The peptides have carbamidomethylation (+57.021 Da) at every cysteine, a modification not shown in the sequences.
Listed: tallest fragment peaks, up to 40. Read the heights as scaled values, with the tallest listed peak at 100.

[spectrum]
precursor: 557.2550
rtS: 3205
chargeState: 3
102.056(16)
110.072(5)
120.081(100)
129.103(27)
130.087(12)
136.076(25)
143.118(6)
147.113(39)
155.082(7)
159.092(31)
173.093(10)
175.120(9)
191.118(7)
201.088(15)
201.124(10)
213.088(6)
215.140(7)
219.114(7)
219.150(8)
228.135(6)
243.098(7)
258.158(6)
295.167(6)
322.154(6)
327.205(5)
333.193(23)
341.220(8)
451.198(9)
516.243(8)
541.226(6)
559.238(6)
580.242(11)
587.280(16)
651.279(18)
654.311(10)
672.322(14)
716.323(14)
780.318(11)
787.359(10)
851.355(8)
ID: QAETELFAEAEEM[+15.9949]R
Match probability: 0.99
Molecular formula: C69H108N18O28S | Error: +7.8 ppm | Matched intensity: 50% | Taxon: Homo sapiens | Observed mass: 1668.743 Da | Residues whose order the peaks leave open: Q1-E5
Peak assignments: imm E 102.06 | imm F 120.08 | y_1 175.12 | y_2-CH4SO 258.16 | y_2 322.15 | y_3 451.20 | y_4-CH4SO 516.24 | b_5-H2O 541.23 | b_5 559.24 | y_4 580.24 | y_5-CH4SO 587.28 | y_5 651.28 | b_6-H2O 654.31 | b_6 672.32 | y_6-CH4SO 716.32 | y_6 780.32 | y_7-CH4SO 787.36 | y_7 851.36

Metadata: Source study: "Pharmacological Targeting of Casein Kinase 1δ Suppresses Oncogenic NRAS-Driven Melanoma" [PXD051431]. Sample origin: Homo sapiens. Digested with trypsin. Precursors were fragmented using HCD; instrument: Q Exactive.